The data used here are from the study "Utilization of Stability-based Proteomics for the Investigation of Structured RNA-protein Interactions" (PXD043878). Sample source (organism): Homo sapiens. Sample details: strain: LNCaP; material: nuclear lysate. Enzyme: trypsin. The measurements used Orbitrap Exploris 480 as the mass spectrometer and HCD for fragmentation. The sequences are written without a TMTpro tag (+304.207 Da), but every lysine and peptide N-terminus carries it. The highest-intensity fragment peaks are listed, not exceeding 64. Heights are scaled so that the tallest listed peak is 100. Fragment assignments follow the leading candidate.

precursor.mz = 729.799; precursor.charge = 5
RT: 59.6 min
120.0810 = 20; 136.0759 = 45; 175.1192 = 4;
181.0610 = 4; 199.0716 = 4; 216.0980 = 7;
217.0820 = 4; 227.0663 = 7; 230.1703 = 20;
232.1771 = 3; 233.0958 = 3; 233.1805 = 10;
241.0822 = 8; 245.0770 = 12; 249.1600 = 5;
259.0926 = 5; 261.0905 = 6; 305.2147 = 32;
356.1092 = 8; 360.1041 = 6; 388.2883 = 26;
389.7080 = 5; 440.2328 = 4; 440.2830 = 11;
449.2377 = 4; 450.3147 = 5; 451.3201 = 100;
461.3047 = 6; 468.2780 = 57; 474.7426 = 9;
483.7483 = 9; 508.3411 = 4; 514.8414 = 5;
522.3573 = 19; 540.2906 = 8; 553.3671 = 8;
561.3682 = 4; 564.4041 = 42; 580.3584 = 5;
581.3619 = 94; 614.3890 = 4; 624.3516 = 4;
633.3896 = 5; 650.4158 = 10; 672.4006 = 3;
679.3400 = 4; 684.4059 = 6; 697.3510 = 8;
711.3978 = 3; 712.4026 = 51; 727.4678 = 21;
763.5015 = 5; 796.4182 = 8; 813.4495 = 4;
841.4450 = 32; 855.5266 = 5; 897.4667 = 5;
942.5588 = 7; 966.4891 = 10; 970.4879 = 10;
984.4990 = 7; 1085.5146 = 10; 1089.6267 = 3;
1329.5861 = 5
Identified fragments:
  451.3201 y1 +K
  564.4041 y2 +I
  727.4678 y3 +Y
  855.5266 y4 +Q
  942.5588 y5 +S
  1089.6267 y6 +F
  468.2780 b1 +Y
  581.3619 b2 +L
  712.4026 b3 +M
  841.4450 b4 +E
  970.4879 b5 +E
  1085.5146 b6 +D
  1329.5861 b8 +ED
  440.2830 a1
  553.3671 a2
  684.4059 a3
  813.4495 a4
  216.0980 internal SQ
  217.0820 internal ED-28
  227.0663 internal ED-18
  233.0958 internal ME-28
  241.0822 internal EE-18
  245.0770 internal ED
  259.0926 internal EE
  261.0905 internal ME
  360.1041 internal DED
  561.3682 internal KQ
  120.0810 imm. F
  136.0759 imm. Y
  305.2147 whole tag
Best match: YLMEEDEDAYKKQFSQYIK
Probability correct: 0.99
Elemental formula: C142[13C]28H262N28[15N]8O48S
Theoretical neutral mass: 3643.9590 Da
Intensity explained: 72%
Cleavages seen: 13 of 18
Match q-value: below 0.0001
Protein's organism: Homo sapiens
Residues whose order the peaks leave open: E7-D8, A9-Q13